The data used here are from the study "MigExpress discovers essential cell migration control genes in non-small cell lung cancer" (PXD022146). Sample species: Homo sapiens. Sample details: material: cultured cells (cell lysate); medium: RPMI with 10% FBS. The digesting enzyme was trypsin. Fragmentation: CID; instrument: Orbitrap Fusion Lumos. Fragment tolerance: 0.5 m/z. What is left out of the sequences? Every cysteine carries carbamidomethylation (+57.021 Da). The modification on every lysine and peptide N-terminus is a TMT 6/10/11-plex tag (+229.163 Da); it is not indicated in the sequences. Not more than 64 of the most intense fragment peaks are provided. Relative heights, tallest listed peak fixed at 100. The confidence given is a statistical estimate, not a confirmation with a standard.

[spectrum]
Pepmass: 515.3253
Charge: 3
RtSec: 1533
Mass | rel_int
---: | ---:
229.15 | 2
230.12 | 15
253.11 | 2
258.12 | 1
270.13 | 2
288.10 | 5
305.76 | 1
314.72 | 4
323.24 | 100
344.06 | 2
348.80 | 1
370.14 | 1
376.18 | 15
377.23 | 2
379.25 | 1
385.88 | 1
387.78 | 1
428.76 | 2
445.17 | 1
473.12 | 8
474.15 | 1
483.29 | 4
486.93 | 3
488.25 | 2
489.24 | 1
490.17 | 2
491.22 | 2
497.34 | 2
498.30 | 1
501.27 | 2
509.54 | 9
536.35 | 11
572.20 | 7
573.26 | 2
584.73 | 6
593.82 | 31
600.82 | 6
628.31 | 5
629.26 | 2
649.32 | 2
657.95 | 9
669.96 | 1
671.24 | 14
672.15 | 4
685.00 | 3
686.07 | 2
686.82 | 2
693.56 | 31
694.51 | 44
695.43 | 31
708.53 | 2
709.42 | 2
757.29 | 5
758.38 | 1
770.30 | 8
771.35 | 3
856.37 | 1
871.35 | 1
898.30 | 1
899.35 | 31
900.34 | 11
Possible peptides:
* NEVVVELRK (prob. 99%)
Mods: only the fixed ones
Calculated mass: 1542.9499 Da
Error: +2.7 ppm
Bond coverage: 7 of 8
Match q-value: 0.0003
Organism: Homo sapiens
Neutral mass: 1542.954 Da
Annotation: {"y1 +K": 376.18, "y3²⁺ +LR": 323.24, "y6²⁺ +VVE": 486.93, "y7²⁺ +V": 536.35, "y8²⁺ +E": 600.82, "b2 +NE": 473.12, "b3 +V": 572.20, "b4 +V": 671.24, "b5 +V": 770.30, "b6 +E": 899.35, "b8²⁺ +LR": 584.73, "y3-NH3": 628.31, "parent-H2O³⁺": 509.54, "y1 M+1": 377.23, "b2 M+1": 474.15, "b3 M+1": 573.26, "y3-NH3 M+1": 629.26, "b4 M+1": 672.15, "b5 M+1": 771.35, "b6 M+1": 900.34}